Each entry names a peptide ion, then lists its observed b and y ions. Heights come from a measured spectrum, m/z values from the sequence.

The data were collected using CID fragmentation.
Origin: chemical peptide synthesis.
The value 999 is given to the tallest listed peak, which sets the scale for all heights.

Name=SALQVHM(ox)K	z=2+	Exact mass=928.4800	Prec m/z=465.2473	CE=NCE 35
# m/z	RA	Ion
147.113	137	y1
159.076	99	b2
272.160	201	b3
294.148	514	y2
318.677	84	b6++
329.671	112	y5++
386.213	999	y6++
392.195	151	b7++
400.219	164	b4
421.731	187	y7++
431.207	505	y3
499.287	123	b5
530.276	421	y4
636.346	458	b6
658.334	473	y5
771.418	223	y6
783.382	280	b7
842.455	5	y7

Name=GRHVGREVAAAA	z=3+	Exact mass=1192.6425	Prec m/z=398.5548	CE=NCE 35
# m/z	RA	Ion
161.092	27	y2
176.098	1	b3++
214.130	1	b2
225.632	1	b4++
232.129	3	y3
254.143	1	b5++
303.166	2	y4
332.194	1	b6++
344.193	1	y7++
351.189	2	b3
372.704	2	y8++
396.715	1	b7++
402.235	1	y5
422.238	4	y9++
446.249	10	b8++
450.257	1	b4
481.768	43	b9++
490.767	1	y10++
507.279	3	b5
517.286	465	b10++
531.277	2	y6
552.805	999	b11++
687.378	1	y7
744.400	1	y8
843.468	1	y9
891.491	1	b8

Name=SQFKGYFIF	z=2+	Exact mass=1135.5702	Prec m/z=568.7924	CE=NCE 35
# m/z	RA	Ion
166.086	160	y1
216.098	145	b2
246.134	4	b4++
279.170	294	y2
356.177	1	b6++
363.166	65	b3
426.239	96	y3
429.711	147	b7++
461.247	3	y7++
486.253	801	b8++
491.261	185	b4
525.276	33	y8++
548.283	30	b5
589.302	5	y4
646.324	19	y5
711.346	165	b6
774.419	61	y6
858.414	967	b7
921.487	448	y7
971.499	999	b8

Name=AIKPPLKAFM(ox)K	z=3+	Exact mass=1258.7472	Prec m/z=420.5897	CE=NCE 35
# m/z	RA	Ion
147.113	36	y1
157.115	236	b3++
185.128	124	b2
205.642	1	b4++
221.112	3	y3++
254.168	18	b5++
256.630	9	y4++
294.148	19	y2
310.710	8	b6++
313.223	12	b3
320.678	70	y5++
374.758	25	b7++
377.220	29	y6++
410.276	52	b4
425.746	16	y7++
441.217	35	y3
474.273	413	y8++
483.810	10	b9++
507.329	35	b5
512.254	169	y4
538.320	999	y9++
557.328	64	b10++
594.862	82	y10++
620.413	41	b6
640.349	46	y5
748.508	7	b7
753.433	3	y6
819.545	14	b8
850.486	16	y7
947.538	12	y8

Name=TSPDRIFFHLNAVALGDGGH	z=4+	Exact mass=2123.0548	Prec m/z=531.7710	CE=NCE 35
# m/z	RA	Ion
156.077	17	y1
189.087	20	b2
193.077	3	y4++
213.098	7	y2
221.588	14	y5++
270.120	32	y3
278.130	83	y6++
279.138	6	b5++
286.140	4	b3
313.648	67	y7++
335.680	3	b6++
363.182	9	y8++
367.854	6	b9+++
385.147	84	y4
401.167	4	b4
405.549	4	b10+++
409.214	7	b7++
436.555	6	y13+++
442.168	537	y5
467.242	54	b12+++
482.748	18	b8++
485.577	46	y14+++
500.265	182	b13+++
512.265	168	y11++
523.272	45	y15+++
523.944	89	b14+++
551.277	9	b9++
555.252	109	y6
557.268	22	b5
575.306	15	y16+++
580.646	130	b16+++
580.794	130	y12++
607.819	15	b10++
613.648	26	y17+++
626.289	198	y7
645.999	383	y18+++
654.328	15	y13++
670.352	19	b6
700.359	193	b12++
725.358	5	y8
727.862	9	y14++
749.894	367	b13++
785.412	999	b14++
796.395	3	y9
817.420	1	b7
841.954	57	b15++
862.455	1	y16++
870.465	8	b16++
910.438	1	y10
919.968	1	y17++
964.489	1	b8
968.495	1	y18++
1101.548	1	b9